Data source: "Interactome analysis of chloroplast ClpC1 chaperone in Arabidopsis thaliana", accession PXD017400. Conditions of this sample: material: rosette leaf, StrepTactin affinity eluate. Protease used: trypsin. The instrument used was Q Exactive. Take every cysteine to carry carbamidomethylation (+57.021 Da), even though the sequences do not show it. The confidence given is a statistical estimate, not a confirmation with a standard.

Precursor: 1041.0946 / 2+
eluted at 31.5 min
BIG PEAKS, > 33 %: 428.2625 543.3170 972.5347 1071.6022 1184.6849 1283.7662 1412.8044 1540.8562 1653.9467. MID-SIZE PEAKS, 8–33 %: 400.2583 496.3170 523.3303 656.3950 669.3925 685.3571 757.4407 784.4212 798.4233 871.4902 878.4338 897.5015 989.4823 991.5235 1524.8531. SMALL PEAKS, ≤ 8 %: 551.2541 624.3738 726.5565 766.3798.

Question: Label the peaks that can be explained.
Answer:
543.3170	y5
656.3950	y6 +L
757.4407	y7 +T
871.4902	y8 +N
972.5347	y9 +T
1071.6022	y10 +V
1184.6849	y11 +I
1283.7662	y12 +V
1412.8044	y13 +E
1540.8562	y14 +Q
1653.9467	y15 +L
669.3925	b7
798.4233	b8 +E
897.5015	b9 +V
523.3303	b6-18

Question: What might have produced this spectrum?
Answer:
* LSGGLLQEVIVTNTLPVAEK	99%

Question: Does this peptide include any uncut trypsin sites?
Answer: No.

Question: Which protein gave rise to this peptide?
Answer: Ribose-phosphate pyrophosphokinase 1, chloroplastic (PRS1, Q42581), residues 351 to 370 (shared; other genes: 1).

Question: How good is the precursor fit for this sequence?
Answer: The calculated m/z comes out at 1041.0963, for an error of -1.6 ppm.